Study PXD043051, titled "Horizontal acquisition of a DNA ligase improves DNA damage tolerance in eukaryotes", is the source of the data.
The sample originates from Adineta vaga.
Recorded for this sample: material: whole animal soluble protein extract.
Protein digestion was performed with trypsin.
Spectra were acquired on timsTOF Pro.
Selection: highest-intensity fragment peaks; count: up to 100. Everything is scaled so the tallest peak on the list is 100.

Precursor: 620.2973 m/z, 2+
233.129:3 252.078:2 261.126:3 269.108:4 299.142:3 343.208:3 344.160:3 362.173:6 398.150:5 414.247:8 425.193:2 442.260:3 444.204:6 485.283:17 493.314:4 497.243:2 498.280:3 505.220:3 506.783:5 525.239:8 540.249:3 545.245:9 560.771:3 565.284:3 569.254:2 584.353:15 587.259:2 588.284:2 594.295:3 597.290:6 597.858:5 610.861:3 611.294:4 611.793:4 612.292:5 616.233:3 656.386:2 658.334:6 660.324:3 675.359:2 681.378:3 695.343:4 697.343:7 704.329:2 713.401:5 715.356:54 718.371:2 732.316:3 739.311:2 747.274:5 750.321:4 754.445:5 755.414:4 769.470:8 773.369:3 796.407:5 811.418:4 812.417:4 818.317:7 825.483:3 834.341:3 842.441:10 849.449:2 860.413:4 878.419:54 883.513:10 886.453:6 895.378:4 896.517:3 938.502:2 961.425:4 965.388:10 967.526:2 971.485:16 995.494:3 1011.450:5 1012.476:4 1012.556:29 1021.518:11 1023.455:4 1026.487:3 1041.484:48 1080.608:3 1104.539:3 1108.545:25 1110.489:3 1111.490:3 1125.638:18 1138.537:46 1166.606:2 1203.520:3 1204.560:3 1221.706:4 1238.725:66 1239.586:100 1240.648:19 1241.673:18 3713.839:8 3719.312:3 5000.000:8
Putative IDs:
  MHESFDAFKK, probable, 90%
Modifications: none; Chemical formula: C56H82N14O16S; Calculated mass: 1238.5754 Da; Mass error: +3.8 ppm; Precursor neutral mass: 1238.580 Da
Fragment matches: 493.31 = y4 | 755.41 = y6 | 842.44 = y7 | 971.49 = y8 | 1108.55 = y9 | 269.11 = b2 | 398.15 = b3 | 747.27 = b6 | 818.32 = b7 | 965.39 = b8 | 611.29 = precursor-18(2+) | 1239.59 = precursor | 611.79 = precursor-18(2+)+i | 612.29 = precursor-18(2+)+2i